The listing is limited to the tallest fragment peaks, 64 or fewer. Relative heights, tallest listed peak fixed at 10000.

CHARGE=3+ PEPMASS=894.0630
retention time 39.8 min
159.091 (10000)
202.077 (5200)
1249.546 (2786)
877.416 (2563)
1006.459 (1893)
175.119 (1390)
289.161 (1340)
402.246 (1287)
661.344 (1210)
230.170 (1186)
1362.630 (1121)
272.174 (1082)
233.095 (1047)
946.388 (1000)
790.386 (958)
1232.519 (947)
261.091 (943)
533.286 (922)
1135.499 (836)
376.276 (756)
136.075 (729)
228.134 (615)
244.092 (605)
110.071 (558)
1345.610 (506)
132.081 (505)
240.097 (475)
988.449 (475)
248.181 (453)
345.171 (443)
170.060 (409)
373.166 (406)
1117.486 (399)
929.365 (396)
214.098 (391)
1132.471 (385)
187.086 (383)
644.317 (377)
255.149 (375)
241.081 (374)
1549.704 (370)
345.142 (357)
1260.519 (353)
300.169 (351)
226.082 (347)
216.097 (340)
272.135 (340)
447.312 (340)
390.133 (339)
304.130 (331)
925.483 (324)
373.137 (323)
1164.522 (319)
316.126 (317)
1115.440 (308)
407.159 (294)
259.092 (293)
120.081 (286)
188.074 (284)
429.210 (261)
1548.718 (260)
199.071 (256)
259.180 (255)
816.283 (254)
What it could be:
#1 MEEQNSNIWWLNEESEQMLNR | 0.99
Modified residues: none | Elemental formula: C113H170N32O40S2 | Intensity explained: 73% | Backbone bonds with an ion: 15 of 20 | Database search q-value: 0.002 | Observed mass: 2679.167 Da
Explained peaks: 175.119 [y1] | 289.161 [y2] | 402.246 [y3] | 533.286 [y4] | 661.344 [y5] | 790.386 [y6] | 877.416 [y7] | 1006.459 [y8] | 1135.499 [y9] | 1249.546 [y10] | 1362.630 [y11] | 1548.718 [y12] | 261.091 [b2] | 390.133 [b3] | 946.388 [b8] | 1132.471 [b9] | 272.135 [y2-17] | 644.317 [y5-17] | 988.449 [y8-18] | 1117.486 [y9-18] | 1232.519 [y10-17] | 1345.610 [y11-17] | 816.283 [b7-17] | 929.365 [b8-17] | 1115.440 [b9-17] | 233.095 [a2] | 216.097 [NE-28 internal] | 226.082 [NE-18 internal] | 228.134 [NI internal] | 241.081 [EE-18 internal] | 244.092 [NE internal] | 259.092 [EE internal] | 272.174 [IW-28 internal] | 300.169 [IW internal] | 316.126 [NSN internal] | 345.142 [SEQ internal] | 345.171 [WW-28 internal] | 373.137 [NEE internal] | 373.166 [WW internal] | 429.210 [NSNI internal] | 159.091 [Imm-W]

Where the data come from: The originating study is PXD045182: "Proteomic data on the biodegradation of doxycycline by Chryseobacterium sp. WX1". Species sampled: Chryseobacterium sp. P567. Sample details: strain: WX1; material: cells; time: 24 h; medium: doxycycline degradation medium. Protein digestion was performed with trypsin. Recorded with HCD fragmentation (instrument: Orbitrap Exploris 480).